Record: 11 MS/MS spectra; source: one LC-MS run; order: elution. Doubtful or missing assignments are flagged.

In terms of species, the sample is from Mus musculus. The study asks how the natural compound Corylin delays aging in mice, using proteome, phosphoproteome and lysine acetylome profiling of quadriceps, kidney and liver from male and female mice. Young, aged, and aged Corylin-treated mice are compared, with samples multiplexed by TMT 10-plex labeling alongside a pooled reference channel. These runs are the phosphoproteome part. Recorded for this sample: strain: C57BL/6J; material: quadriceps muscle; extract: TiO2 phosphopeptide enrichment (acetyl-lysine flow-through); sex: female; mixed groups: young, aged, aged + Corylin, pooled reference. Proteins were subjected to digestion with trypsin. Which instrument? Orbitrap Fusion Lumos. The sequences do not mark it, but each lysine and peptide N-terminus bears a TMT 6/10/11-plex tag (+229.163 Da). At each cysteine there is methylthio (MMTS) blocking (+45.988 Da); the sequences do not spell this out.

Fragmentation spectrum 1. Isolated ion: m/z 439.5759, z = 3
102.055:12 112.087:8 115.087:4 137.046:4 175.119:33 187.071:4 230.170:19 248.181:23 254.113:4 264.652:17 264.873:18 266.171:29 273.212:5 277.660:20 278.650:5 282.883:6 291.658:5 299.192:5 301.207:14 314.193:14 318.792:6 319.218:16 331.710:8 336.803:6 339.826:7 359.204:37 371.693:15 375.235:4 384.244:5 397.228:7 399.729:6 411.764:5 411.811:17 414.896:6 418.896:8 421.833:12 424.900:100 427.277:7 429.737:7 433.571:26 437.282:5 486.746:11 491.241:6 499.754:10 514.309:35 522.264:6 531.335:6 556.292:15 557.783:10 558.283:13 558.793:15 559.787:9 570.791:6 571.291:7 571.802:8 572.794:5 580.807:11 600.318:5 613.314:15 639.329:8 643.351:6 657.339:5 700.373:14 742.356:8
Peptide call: AT(-h2o)SEGESLRR
Estimated probability: 50%
Lower-ranked matches: ATS(-h2o)EGESLRR, 30%; ATSE(-h2o)GESLRR, 5%
Too few site-determining ions to place the modification firmly.
Protein: Striated muscle-specific serine/threonine-protein kinase (Speg, Q62407); Position in protein: 2497-2506; Measured neutral mass: 1315.706 Da
Assigned peaks for the leading candidate: [(102.06, "imm. E"), (112.09, "imm. R-NH3"), (175.12, "y1"), (230.17, "whole tag"), (266.17, "y4++"), (273.21, "a1"), (301.21, "b1"), (314.19, "y2-NH3"), (359.20, "y6++"), (384.24, "b2"), (427.28, "y3-NH3"), (433.57, "p-H2O+++"), (499.75, "y9-H2O++"), (514.31, "y4-NH3"), (531.34, "y4"), (571.80, "b9++"), (600.32, "b4"), (639.33, "b5-H2O"), (643.35, "y5-NH3"), (657.34, "b5"), (700.37, "y6-NH3")]

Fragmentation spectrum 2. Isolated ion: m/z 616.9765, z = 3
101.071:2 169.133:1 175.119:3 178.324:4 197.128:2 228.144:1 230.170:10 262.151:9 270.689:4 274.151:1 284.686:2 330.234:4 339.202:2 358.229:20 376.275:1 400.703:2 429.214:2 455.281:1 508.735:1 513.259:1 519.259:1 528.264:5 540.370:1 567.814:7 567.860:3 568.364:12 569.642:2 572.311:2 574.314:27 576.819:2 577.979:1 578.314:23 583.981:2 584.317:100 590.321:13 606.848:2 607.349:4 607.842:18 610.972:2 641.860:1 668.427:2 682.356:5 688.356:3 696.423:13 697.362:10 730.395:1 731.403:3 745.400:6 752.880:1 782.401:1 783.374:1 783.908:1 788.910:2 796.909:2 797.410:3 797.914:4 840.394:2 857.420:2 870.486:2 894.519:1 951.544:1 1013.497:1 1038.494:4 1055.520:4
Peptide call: QPLQPTGPSS(ph)RESR
Estimated probability: 50%
Lower-ranked matches: QPLQPTGPS(ph)SRESR, 50%
Too few site-determining ions to place the modification firmly.
Protein: Histidine-rich calcium-binding protein (Hrc, Q9WVE4); Position in protein: 508-521; Measured neutral mass: 1847.908 Da
Assigned peaks for the leading candidate: [(101.07, "imm. Q"), (175.12, "y1"), (230.17, "whole tag"), (262.15, "y2"), (274.15, "y4++"), (330.23, "a1"), (339.20, "PLQ internal"), (358.23, "b1"), (400.70, "y7-H3PO4++"), (429.21, "y8-H3PO4++"), (455.28, "b2"), (528.26, "y10-H3PO4++"), (540.37, "a3"), (568.36, "b3"), (584.32, "p-H3PO4+++"), (610.97, "p-H2O+++"), (668.43, "a4"), (696.42, "b4"), (697.36, "y13-H3PO4++"), (745.40, "b12-H3PO4++"), (788.91, "b13-H3PO4++"), (857.42, "y8-H3PO4"), (894.52, "b6"), (951.54, "b7"), (1055.52, "y10-H3PO4")]

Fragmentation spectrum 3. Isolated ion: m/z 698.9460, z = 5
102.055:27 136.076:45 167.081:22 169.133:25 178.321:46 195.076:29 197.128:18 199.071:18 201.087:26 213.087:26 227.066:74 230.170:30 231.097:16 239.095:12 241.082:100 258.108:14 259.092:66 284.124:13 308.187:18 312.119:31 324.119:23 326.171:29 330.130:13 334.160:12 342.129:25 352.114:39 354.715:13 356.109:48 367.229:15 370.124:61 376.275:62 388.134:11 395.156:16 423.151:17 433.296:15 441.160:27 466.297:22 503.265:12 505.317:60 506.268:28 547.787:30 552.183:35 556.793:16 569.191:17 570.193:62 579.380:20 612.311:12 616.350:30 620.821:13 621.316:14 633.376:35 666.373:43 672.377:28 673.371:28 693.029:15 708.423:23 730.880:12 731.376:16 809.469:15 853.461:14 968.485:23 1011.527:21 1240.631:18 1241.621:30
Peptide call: HVLETSDTQPVEIS(ph)PSPPGQLN(deam)GYQEK picked at isotope +1
Estimated probability: 90%
Mods: phosphorylation on S14 and deamidation on N22; Elemental formula: C144[13C]8H240N35[15N]2O54P; Protein: Cardiac-enriched FHL2-interacting protein (CEFIP, D3Z1D3); Position in protein: 458-484; Measured neutral mass: 3489.694 Da (M+1 peak)
Assigned peaks: [(102.06, "imm. E"), (136.08, "imm. Y"), (230.17, "whole tag"), (308.19, "y3-H2O++"), (326.17, "PVE internal"), (354.72, "b4++"), (367.23, "b1"), (376.28, "y1"), (466.30, "b2"), (505.32, "y2"), (506.27, "b7++"), (547.79, "b8-H2O++"), (556.79, "b8++"), (579.38, "b3"), (612.31, "b9-NH3++"), (616.35, "y3-NH3"), (620.82, "b9++"), (633.38, "y3"), (708.42, "b4"), (730.88, "y11++"), (731.38, "y11++ M+1"), (809.47, "b5"), (853.46, "y5"), (968.49, "y6"), (1011.53, "b7"), (1240.63, "b9")]

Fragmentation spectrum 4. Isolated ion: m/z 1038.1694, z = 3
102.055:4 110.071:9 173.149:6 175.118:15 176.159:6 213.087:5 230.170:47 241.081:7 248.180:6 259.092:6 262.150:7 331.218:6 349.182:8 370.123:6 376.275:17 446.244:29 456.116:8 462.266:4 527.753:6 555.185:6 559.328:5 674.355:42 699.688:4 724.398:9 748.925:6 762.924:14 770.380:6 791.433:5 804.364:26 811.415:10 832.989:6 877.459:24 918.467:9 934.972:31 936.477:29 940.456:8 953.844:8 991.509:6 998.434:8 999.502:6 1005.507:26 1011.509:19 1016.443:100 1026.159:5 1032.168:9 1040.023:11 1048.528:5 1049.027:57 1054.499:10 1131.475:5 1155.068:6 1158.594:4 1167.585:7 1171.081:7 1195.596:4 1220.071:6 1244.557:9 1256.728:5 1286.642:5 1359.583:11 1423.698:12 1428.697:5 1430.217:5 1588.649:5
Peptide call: TDLN(deam)HENLKGGDDLDPNY(ph)VLSSR picked at isotope +1
Estimated probability: 90%
Mods: deamidation on N4 and phosphorylation on Y18; Elemental formula: C124[13C]8H210N33[15N]2O49P; Protein: Creatine kinase M-type (Ckm, P07310); Position in protein: 108-130; Measured neutral mass: 3111.486 Da (M+1 peak)
Assigned peaks: [(102.06, "imm. E"), (110.07, "imm. H"), (175.12, "y1"), (213.09, "DP internal"), (230.17, "whole tag"), (262.15, "y2"), (331.22, "b1"), (349.18, "y3"), (446.24, "b2"), (462.27, "y4"), (527.75, "b7++"), (559.33, "b3"), (674.36, "b4"), (762.92, "b9++"), (791.43, "b10++"), (804.36, "y6"), (811.42, "b5"), (877.46, "b12++"), (934.97, "b13++"), (940.46, "b6"), (991.51, "b14++"), (998.43, "y8-NH3"), (1032.17, "p-NH3+++"), (1040.02, "b15-H2O++"), (1049.03, "b15++"), (1054.50, "b7"), (1167.59, "b8")]

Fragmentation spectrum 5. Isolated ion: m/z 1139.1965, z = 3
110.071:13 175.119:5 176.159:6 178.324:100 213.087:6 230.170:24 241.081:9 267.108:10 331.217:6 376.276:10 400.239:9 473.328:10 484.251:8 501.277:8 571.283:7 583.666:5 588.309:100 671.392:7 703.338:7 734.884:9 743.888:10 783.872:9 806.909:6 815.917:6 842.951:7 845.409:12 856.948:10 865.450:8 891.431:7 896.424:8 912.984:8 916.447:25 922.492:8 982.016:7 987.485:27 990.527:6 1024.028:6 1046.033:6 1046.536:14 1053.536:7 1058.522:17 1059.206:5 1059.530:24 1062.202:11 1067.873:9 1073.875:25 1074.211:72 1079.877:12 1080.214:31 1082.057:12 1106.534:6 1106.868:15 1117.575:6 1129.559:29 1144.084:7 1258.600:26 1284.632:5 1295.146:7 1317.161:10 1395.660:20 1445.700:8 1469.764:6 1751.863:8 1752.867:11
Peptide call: TS(ph)LAS(ph)LRSEQSN(deam)GSVLHEAAAAAADSPAGTR
Estimated probability: 45%
Lower-ranked matches: TS(ph)LASLRS(ph)EQSNGSVLHEAAAAAADSPAGTR picked at isotope +1, 10%; TSLAS(ph)LRS(ph)EQSNGSVLHEAAAAAADSPAGTR picked at isotope +1, 10%; TS(ph)LASLRSEQS(ph)NGSVLHEAAAAAADSPAGTR picked at isotope +1, 5%
Measured neutral mass: 3414.568 Da
Assigned peaks for the leading candidate: [(110.07, "imm. H"), (175.12, "y1"), (230.17, "whole tag"), (331.22, "b1"), (400.24, "b2-H3PO4"), (484.25, "y5-NH3"), (501.28, "y5"), (571.28, "y6-NH3"), (588.31, "y6"), (703.34, "y7"), (783.87, "b12-H3PO4++"), (845.41, "y9"), (916.45, "y10"), (987.49, "y11"), (1058.52, "y12"), (1106.53, "p-H3PO4+++"), (1106.87, "p-H3PO4+++ M+1"), (1129.56, "y13"), (1258.60, "y14"), (1395.66, "y15"), (1751.86, "y19"), (1752.87, "y19 M+1")]

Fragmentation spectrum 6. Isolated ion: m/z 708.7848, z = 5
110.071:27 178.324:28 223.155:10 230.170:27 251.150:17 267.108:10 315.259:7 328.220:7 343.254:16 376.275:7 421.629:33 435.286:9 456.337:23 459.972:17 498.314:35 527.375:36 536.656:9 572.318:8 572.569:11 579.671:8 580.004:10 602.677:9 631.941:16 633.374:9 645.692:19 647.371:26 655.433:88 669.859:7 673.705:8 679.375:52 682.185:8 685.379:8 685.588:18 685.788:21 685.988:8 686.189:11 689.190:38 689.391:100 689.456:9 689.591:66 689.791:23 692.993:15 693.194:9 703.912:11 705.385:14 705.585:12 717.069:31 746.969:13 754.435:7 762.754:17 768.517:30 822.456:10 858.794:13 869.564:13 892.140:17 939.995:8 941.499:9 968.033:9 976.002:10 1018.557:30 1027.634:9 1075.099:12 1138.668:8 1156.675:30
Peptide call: ILAQITGTEHLTES(ph)ENDN(deam)TKKAK picked at isotope +1
Estimated probability: 85%
Mods: phosphorylation on S14 and deamidation on N18; Elemental formula: C139[13C]16H261N34[15N]4O52P; Measured neutral mass: 3538.888 Da (M+1 peak)
Assigned peaks: [(110.07, "imm. H"), (230.17, "whole tag"), (315.26, "a1"), (343.25, "b1"), (376.28, "y1"), (421.63, "y5+++"), (456.34, "b2"), (459.97, "y6+++"), (498.31, "y7+++"), (527.38, "b3"), (631.94, "y5++"), (647.37, "b10++"), (655.43, "b4"), (689.46, "y6++"), (703.91, "b11++"), (746.97, "y7++"), (754.44, "b12++"), (768.52, "b5"), (869.56, "b6"), (1027.63, "b8"), (1138.67, "b9-H2O"), (1156.68, "b9")]

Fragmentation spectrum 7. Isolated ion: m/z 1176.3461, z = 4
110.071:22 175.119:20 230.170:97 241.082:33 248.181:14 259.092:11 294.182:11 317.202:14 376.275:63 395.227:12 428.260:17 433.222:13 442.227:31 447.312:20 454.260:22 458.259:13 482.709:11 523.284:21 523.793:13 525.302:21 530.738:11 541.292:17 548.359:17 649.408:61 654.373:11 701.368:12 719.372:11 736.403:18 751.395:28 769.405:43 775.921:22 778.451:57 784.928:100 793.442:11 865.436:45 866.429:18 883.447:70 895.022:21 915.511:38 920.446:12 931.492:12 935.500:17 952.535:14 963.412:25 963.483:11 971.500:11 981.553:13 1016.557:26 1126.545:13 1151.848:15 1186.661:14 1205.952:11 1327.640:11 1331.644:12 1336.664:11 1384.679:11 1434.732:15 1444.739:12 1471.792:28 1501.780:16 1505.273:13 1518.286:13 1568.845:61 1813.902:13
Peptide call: SHSLDNPPVTTGPS(ph)PEACKEQLLFPPSTGLTHETTAK picked at isotope +1
Estimated probability: 75%
Lower-ranked matches: SHSLDNPPVTT(ph)GPSPEACKEQLLFPPSTGLTHETTAK picked at isotope +1, 10%; SHSLDNPPVT(ph)TGPSPEACKEQLLFPPSTGLTHETTAK picked at isotope +1, 10%
Too few site-determining ions to place the modification firmly.
Protein: Obscurin (Obscn, A2AAJ9); Position in protein: 7908-7944; Measured neutral mass: 4701.355 Da (M+1 peak)
Assigned peaks for the leading candidate: [(110.07, "imm. H"), (230.17, "whole tag"), (294.18, "PPV internal"), (317.20, "b1"), (376.28, "y1"), (395.23, "PPVT internal"), (433.22, "b6-H2O++"), (442.23, "b6++"), (447.31, "y2"), (454.26, "b2"), (458.26, "y6++"), (523.28, "b3-H2O"), (541.29, "b3"), (548.36, "y3"), (649.41, "y4"), (654.37, "b4"), (736.40, "y12++"), (751.40, "b5-H2O"), (769.41, "b5"), (775.92, "y13-H2O++"), (778.45, "y5"), (784.93, "y13++"), (865.44, "b6-H2O"), (883.45, "b6"), (915.51, "y6"), (1016.56, "y7"), (1186.66, "y9"), (1331.64, "b21-H3PO4++"), (1444.74, "b23-H3PO4++"), (1471.79, "y12"), (1501.78, "y23++"), (1568.85, "y13")]

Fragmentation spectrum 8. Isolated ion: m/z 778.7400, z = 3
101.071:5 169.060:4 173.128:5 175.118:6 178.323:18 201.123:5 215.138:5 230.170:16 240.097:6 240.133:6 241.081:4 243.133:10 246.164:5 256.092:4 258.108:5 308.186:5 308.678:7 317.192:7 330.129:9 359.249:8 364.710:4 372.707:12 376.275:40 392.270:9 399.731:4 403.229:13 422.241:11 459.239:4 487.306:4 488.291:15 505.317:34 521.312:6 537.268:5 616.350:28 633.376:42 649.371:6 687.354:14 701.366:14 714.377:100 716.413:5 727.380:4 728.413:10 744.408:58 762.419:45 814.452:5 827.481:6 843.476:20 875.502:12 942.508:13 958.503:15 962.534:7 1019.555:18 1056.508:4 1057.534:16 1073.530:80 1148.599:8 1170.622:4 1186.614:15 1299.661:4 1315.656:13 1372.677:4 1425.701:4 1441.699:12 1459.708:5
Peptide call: not identified
Measured neutral mass: 2333.198 Da

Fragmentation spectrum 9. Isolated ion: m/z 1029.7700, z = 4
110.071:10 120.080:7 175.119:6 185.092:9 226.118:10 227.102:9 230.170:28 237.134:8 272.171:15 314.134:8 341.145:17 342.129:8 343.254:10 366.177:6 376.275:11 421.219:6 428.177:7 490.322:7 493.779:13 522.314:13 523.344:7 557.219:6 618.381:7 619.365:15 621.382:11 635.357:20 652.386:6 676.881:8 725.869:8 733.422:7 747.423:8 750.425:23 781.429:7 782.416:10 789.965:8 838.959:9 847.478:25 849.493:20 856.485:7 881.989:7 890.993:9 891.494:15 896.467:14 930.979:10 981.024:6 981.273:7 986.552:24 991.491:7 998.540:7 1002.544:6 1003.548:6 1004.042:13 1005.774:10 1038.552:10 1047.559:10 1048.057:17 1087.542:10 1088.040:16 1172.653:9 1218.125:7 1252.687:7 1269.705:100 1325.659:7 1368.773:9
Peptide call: LFQPS(ph)RPSLN(deam)LLDSPESPQDSQVPSVHVEVHLPR picked at isotope +1
Estimated probability: 75%
Lower-ranked matches: LFQ(deam)PS(ph)RPSLNLLDSPESPQDSQVPSVHVEVHLPR picked at isotope +1, 15%
Protein: Phosphorylase b kinase regulatory subunit alpha, skeletal muscle isoform (Phka1, P18826); Position in protein: 723-756; Measured neutral mass: 4115.051 Da (M+1 peak)
Assigned peaks for the leading candidate: [(110.07, "imm. H"), (120.08, "imm. F"), (175.12, "y1"), (185.09, "PS internal"), (226.12, "QP internal"), (227.10, "PE internal"), (230.17, "whole tag"), (237.13, "VH internal"), (272.17, "y2"), (314.13, "SPE internal"), (341.15, "PQD internal"), (343.25, "b1"), (366.18, "HVE internal"), (421.22, "PSVH internal"), (428.18, "SPQD internal"), (490.32, "b2"), (493.78, "y8++"), (522.31, "y4"), (618.38, "b3"), (619.37, "b9-H3PO4++"), (621.38, "y5"), (635.36, "y11++"), (676.88, "b10-H3PO4++"), (725.87, "b10++"), (733.42, "b11-H3PO4++"), (750.43, "y6"), (782.42, "b11++"), (789.97, "b12-H3PO4++"), (838.96, "b12++"), (847.48, "b13-H3PO4++"), (849.49, "y7"), (890.99, "b14-H3PO4++"), (891.49, "b14-H3PO4++ M+1"), (896.47, "b13++"), (930.98, "b14-H2O++"), (986.55, "y8"), (1004.04, "b16-H3PO4++"), (1047.56, "b17-H3PO4++"), (1048.06, "b17-H3PO4++ M+1"), (1087.54, "b17-H2O++"), (1088.04, "b17-NH3++"), (1172.65, "y10"), (1252.69, "y11-NH3"), (1269.71, "y11"), (1368.77, "y12")]

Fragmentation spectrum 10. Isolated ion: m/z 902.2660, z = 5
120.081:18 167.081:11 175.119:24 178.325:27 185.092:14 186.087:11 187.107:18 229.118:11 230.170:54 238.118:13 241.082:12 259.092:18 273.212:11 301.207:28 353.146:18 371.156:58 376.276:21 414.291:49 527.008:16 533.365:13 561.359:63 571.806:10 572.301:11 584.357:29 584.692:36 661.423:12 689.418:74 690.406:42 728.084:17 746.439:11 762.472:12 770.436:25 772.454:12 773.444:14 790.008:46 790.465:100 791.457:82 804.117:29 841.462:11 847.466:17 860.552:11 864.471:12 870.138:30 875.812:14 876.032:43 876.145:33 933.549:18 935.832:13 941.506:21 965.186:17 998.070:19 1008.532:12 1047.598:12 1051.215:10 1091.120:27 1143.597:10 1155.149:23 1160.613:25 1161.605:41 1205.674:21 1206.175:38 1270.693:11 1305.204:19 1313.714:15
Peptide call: ALFQTPSADVEEANVS(ph)ETGASVEN(deam)GDKTFISQLKR
Estimated probability: 90%
Mods: phosphorylation on S16 and deamidation on N24; Elemental formula: C184[13C]12H316N46[15N]3O69P; Protein: Isoform 3 of Titin (Ttn, A2ASS6-3); Position in protein: 4635-4669; Measured neutral mass: 4506.294 Da
Assigned peaks: [(120.08, "imm. F"), (167.08, "PS-H2O internal"), (175.12, "y1"), (185.09, "PS internal"), (186.09, "AN internal"), (187.11, "SV internal"), (229.12, "VE internal"), (230.17, "whole tag"), (241.08, "EE-H2O internal"), (259.09, "EE internal"), (273.21, "a1"), (301.21, "b1"), (371.16, "PSAD internal"), (414.29, "b2"), (527.01, "y9+++"), (533.37, "a3"), (561.36, "b3"), (584.36, "y11+++"), (584.69, "y11+++ M+1"), (661.42, "a4"), (689.42, "b4"), (762.47, "a5"), (770.44, "y17+++"), (772.45, "b5-H2O"), (773.44, "b5-NH3"), (790.01, "y9++"), (790.47, "b5"), (804.12, "y18+++"), (860.55, "y5"), (876.03, "y11++"), (933.55, "y12++"), (998.07, "y13++"), (1047.60, "y14++"), (1091.12, "y15++"), (1143.60, "b9-NH3"), (1155.15, "y17++"), (1160.61, "b9"), (1205.67, "y18++"), (1206.18, "y18++ M+1")]

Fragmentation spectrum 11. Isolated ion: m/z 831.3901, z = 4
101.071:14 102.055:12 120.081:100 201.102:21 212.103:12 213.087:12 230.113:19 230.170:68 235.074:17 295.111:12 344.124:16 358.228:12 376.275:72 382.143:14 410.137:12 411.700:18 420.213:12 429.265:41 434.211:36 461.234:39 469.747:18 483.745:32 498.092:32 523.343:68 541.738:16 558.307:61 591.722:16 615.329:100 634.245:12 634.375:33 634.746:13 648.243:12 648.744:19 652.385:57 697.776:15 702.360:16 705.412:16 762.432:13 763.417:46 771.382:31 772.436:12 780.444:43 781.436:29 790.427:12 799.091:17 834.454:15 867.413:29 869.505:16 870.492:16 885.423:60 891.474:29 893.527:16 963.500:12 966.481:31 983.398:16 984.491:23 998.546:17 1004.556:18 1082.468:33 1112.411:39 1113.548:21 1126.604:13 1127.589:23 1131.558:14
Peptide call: AGAEGSS(ph)NVFSM(ox)FDQTQIQEFKEAF
Estimated probability: 80%
Lower-ranked matches: AGAEGS(ph)SNVFSM(ox)FDQTQIQEFKEAF, 10%
Too few site-determining ions to place the modification firmly.
Protein: Myosin regulatory light chain 11 (Myl11, P97457); Position in protein: 10-34; Measured neutral mass: 3321.531 Da
Assigned peaks for the leading candidate: [(101.07, "imm. Q"), (102.06, "imm. E"), (120.08, "imm. F"), (230.17, "whole tag"), (358.23, "b2"), (382.14, "FSM(ox) internal"), (410.14, "M(ox)FD internal"), (429.27, "b3"), (558.31, "b4"), (615.33, "b5"), (634.38, "EFK internal"), (702.36, "b6"), (705.41, "y4-H2O"), (762.43, "QEFK internal"), (763.42, "EFKE internal"), (771.38, "b7-H3PO4"), (870.49, "y5"), (885.42, "b8-H3PO4"), (983.40, "b8"), (984.49, "b9-H3PO4"), (1082.47, "b9"), (1127.59, "y7"), (1131.56, "b10-H3PO4")]